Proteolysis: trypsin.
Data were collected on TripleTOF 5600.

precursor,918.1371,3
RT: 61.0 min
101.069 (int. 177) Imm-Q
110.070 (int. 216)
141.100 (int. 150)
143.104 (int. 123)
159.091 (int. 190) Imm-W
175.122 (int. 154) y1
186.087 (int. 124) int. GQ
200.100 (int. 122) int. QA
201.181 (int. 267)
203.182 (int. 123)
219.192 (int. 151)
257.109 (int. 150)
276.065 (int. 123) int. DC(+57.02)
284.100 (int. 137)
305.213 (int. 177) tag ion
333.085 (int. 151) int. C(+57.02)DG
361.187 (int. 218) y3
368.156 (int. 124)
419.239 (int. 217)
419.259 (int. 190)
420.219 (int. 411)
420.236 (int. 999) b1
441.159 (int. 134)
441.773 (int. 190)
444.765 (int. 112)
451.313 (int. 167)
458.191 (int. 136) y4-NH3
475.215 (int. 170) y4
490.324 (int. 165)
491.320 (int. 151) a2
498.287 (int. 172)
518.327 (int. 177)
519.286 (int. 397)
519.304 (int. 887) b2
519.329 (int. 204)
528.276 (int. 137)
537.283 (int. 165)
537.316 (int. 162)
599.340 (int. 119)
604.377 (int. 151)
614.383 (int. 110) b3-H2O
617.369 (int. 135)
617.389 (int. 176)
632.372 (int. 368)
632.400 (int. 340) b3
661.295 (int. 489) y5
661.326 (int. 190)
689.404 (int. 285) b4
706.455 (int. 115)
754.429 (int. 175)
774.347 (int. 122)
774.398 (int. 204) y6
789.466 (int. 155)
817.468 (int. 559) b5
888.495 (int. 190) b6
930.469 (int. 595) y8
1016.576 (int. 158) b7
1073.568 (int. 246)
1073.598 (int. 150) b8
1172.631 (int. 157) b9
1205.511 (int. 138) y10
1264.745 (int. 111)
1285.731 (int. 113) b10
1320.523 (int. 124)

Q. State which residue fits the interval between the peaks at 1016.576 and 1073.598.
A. Gap 57.022: glycine (G), residue mass 57.021.

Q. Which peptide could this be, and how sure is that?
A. (+304.21)-DVLGQAQGVLFDC(+57.02)DGVLWNGER (prob. 99%)

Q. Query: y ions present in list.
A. y1, y3, y4, y5, y6, y8 and y10.

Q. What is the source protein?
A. Chronophin (Pdxp, Q8VD52), residues 14 to 35.